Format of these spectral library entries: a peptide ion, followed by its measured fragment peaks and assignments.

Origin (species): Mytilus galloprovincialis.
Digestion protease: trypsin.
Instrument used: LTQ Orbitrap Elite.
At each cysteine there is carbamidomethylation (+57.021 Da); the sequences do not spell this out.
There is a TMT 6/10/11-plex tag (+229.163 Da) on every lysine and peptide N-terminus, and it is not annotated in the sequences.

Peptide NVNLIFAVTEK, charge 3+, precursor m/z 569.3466
peak 120.081 31 = Imm-F; peak 136.076 15; peak 206.143 10; peak 230.171 13 = intact tag
peak 253.243 24; peak 257.256 19; peak 259.276 39; peak 376.277 14 = y1
peak 443.283 10 = b2; peak 505.321 14 = y2; peak 557.325 72 = b3; peak 565.738 11
peak 606.362 31 = y3; peak 624.559 11; peak 642.416 21 = a4; peak 670.410 100 = b4
peak 705.432 14 = y4; peak 756.592 10; peak 783.493 53 = b5; peak 802.310 11
peak 807.420 12; peak 812.382 9; peak 867.625 12; peak 874.532 10
peak 904.480 10; peak 989.245 10; peak 1001.606 16 = b7; peak 1025.209 10
peak 1066.547 11; peak 1119.945 11; peak 1149.911 10; peak 1198.901 11
peak 1203.933 12; peak 1241.520 12; peak 1409.179 14; peak 1508.464 12
peak 1519.285 12; peak 1533.804 15; peak 1608.462 12; peak 1609.406 13
Conf.: 99%

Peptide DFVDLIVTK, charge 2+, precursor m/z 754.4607
peak 110.071 3; peak 188.160 5; peak 201.124 2 = VT internal; peak 230.170 35 = intact tag
peak 251.248 50; peak 253.255 4; peak 257.255 66; peak 261.269 84
peak 273.213 4; peak 320.200 2; peak 345.197 30 = b1; peak 351.313 5
peak 362.172 4 = FVD internal; peak 376.275 12 = y1; peak 464.271 14 = a2; peak 477.323 21 = y2
peak 492.266 20 = b2; peak 563.341 6 = a3; peak 576.391 23 = y3; peak 591.333 12 = b3
peak 634.376 2; peak 689.476 15 = y4; peak 706.361 100 = b4; peak 791.450 8 = a5
peak 802.561 17 = y5; peak 818.453 2; peak 819.446 57 = b5; peak 904.535 9 = a6
peak 917.585 13 = y6; peak 932.528 34 = b6; peak 1016.653 3 = y7; peak 1031.593 10 = b7
peak 1132.643 4 = b8; peak 1163.717 4 = y8; peak 1274.369 2; peak 1349.787 9
peak 1350.788 34; peak 1353.799 4; peak 1429.278 3; peak 1464.682 2
Conf.: 99%